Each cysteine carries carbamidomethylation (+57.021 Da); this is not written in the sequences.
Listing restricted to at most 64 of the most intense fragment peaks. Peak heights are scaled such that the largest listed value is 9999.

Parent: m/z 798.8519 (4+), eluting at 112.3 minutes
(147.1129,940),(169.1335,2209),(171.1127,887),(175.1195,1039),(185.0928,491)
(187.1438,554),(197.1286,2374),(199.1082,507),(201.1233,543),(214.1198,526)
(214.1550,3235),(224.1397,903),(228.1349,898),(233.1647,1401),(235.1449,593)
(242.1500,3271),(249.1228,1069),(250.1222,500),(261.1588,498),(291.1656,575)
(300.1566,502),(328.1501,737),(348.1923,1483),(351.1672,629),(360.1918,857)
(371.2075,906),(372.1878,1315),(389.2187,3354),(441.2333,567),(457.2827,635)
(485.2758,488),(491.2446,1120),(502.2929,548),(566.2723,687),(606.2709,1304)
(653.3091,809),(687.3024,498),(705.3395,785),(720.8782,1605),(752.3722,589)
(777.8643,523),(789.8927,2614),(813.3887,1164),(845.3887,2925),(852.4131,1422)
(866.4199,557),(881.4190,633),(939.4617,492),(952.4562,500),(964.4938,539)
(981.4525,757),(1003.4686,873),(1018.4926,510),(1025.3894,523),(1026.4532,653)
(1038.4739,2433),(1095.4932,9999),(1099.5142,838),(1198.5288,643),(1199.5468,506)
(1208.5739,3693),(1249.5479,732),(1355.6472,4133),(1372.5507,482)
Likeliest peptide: MKENCM(ox)TNYTTIPTEIMDHNVSPFM(ox)R (0.65); else M(ox)KENCMTNYTTIPTEIMDHNVSPFM(ox)R (0.25)
The site of the modification is ambiguous.
Source protein: Sulfotransferase 1A1 (Sult1a1, P17988) | Residues: 228-253 | Organism: Rattus norvegicus
Assignments, taking the likeliest candidate:
845.3887 y14^2
813.3887 y14-CH4SO^2
175.1195 y1
1003.4686 y8
653.3091 y5
1249.5479 y10
566.2723 y4
752.3722 y6
866.4199 y7
1025.3894 b8
952.4562 y16^2
1372.5507 b11-H2O

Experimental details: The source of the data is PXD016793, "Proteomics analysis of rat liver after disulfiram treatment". The specimen is from Rattus norvegicus. The protein sample was treated with trypsin for digestion. Peptides were fragmented with HCD and the spectra were recorded on Q Exactive.